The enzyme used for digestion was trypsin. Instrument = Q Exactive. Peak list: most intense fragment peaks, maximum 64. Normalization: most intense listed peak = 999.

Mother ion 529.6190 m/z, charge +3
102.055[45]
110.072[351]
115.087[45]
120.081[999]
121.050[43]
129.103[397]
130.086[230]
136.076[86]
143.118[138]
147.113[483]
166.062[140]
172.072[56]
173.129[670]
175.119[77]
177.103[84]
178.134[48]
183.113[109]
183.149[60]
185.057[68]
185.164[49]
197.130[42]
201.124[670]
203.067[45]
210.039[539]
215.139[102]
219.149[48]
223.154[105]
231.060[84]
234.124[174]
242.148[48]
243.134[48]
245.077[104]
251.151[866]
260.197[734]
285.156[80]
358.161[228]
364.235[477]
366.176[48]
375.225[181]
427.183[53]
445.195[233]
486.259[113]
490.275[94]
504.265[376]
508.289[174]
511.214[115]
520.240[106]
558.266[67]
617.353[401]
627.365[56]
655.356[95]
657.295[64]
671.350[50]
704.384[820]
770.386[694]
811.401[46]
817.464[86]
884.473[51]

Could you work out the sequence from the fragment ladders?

Precursor (3+) at m/z 529.6190: neutral mass 1585.835 Da.

From a start of water plus a proton (19.018), the y ions read from the C-terminal end:
y1 147.113: +128.095 = K
y2 260.197: +113.084 = L/I
y3 375.225: +115.028 = D
y4 504.265: +129.040 = E
y5 617.353: +113.088 = L/I
y6 704.384: +87.031 = S
y7 817.464: +113.080 = L/I
Going from the last y ion to the whole peptide (MH+): 769.38 = a gap, not read here

Series: b; read from: N-terminus; start: a proton (1.007):
b2 251.151: +250.144 = a gap that could be H + L/I
b3 364.235: +113.084 = L/I
b5 508.289: +144.054 = a gap that could be G + S
b6 655.356: +147.067 = F
b7 770.386: +115.030 = D

Putting the steps together: [gap 250.144]L[gap 144.054]FDLSLEDLK. This is not a full sequence. Read L as L or I.

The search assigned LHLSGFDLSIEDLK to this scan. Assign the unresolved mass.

LH accounts for the 250.144 gap (calc. 250.143).
SG accounts for the 144.054 gap (calc. 144.053).
Total: 1585.835 Da calculated, 1585.835 Da from the precursor.

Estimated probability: 99%
Annotated peaks: 120.081 F immonium, 251.151 b2+, 704.384 y6+, 260.197 y2+, 770.386 b7+, 173.129 int. LS-CO, 201.124 int. LS, 147.113 y1+, 364.235 b3+, 617.353 y5+, 129.103 y1-H2O+, 504.265 y4+, 110.072 H immonium, 445.195 int. SIED, 130.086 y1-NH3+, 358.161 int. IED, 375.225 y3+, 508.289 b5+, 486.259 y4-H2O+, 183.113 int. LS-H2O, 223.154 a2+, 245.077 int. ED, 215.139 int. IE-CO, 655.356 b6+, 490.275 b5-H2O+, 817.464 y7+, 627.365 a6+, 243.134 int. IE, 102.055 E immonium